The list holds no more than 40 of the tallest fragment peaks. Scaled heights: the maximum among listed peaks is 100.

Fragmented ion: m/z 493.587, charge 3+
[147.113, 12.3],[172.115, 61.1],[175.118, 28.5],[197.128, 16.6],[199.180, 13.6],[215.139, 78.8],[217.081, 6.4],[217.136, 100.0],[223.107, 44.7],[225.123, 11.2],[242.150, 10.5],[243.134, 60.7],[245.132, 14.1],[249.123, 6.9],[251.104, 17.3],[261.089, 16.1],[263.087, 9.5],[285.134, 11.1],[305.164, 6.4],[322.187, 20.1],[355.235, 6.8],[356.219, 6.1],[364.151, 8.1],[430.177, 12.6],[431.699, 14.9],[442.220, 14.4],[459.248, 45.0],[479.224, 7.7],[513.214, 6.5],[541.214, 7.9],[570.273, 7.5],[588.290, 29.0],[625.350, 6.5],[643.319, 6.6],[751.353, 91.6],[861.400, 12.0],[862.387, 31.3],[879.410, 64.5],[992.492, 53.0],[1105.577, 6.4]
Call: MLELLQYEHFR, probability 99%
Mods: none; Backbone bonds with an ion: 9 of 10; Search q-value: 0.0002; From protein: Mediator of RNA polymerase II transcription subunit 31 (MED31, Q9Y3C7); Observed mass: 1477.739 Da
Fragment ions:
[147.113, 12.3] none,[172.115, 61.1] none,[175.118, 28.5] y1,[197.128, 16.6] none,[199.180, 13.6] none,[215.139, 78.8] internal-LE-CO,[217.081, 6.4] none,[217.136, 100.0] a2,[223.107, 44.7] none,[225.123, 11.2] internal-LE-H2O,[242.150, 10.5] internal-LQ,[243.134, 60.7] internal-LE,[245.132, 14.1] b2,[249.123, 6.9] none,[251.104, 17.3] none,[261.089, 16.1] none,[263.087, 9.5] none,[285.134, 11.1] internal-HF,[305.164, 6.4] y2-NH3,[322.187, 20.1] y2,[355.235, 6.8] internal-LLQ,[356.219, 6.1] internal-LEL,[364.151, 8.1] none,[430.177, 12.6] none,[431.699, 14.9] y6-NH3^2,[442.220, 14.4] y3-NH3,[459.248, 45.0] y3,[479.224, 7.7] none,[513.214, 6.5] none,[541.214, 7.9] none,[570.273, 7.5] y4-H2O,[588.290, 29.0] y4,[625.350, 6.5] none,[643.319, 6.6] none,[751.353, 91.6] y5,[861.400, 12.0] y6-H2O,[862.387, 31.3] y6-NH3,[879.410, 64.5] y6,[992.492, 53.0] y7,[1105.577, 6.4] y8

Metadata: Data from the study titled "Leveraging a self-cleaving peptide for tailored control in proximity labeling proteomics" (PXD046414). The sample originates from Homo sapiens. The digesting enzyme was trypsin. Analysis was carried out on Q Exactive HF. Multiply charged fragments may be listed at their singly charged m/z, since the data were charge-deconvoluted.